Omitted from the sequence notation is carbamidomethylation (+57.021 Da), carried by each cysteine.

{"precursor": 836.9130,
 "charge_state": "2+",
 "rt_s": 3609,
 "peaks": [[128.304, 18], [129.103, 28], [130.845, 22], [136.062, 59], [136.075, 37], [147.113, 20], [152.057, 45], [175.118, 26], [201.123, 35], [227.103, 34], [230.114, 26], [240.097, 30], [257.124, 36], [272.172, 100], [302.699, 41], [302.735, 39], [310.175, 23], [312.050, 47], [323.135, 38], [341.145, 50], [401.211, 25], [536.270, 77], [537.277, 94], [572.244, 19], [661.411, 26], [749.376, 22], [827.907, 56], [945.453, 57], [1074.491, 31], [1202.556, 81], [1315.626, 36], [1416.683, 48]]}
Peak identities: 175.118: y1 +R, 272.172: y2 +P, 401.211: y3 +E, 945.453: y8, 1074.491: y9 +E, 1202.556: y10 +Q, 1315.626: y11 +I, 1416.683: y12 +T, 257.124: b2 +QQ, 240.097: b2-NH3, 341.145: b3-NH3, 827.907: parent-H2O++
Rank 1: QQTIQESSEQLEPR, 0.99
Formula: C68H113N21O28
Error: +3.0 ppm
Bond coverage: 8 of 13
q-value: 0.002
Protein match: Regulator of spindle assembly protein 2 (rsa-2, G5EFV3)
Protein's organism: Caenorhabditis elegans
Order not shown by the fragments: S7-L11

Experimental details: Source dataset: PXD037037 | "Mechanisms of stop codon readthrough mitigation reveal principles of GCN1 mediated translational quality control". The study's record names Caenorhabditis elegans and Homo sapiens. Proteins were cut into peptides with trypsin. These are HCD spectra acquired on Q Exactive HF.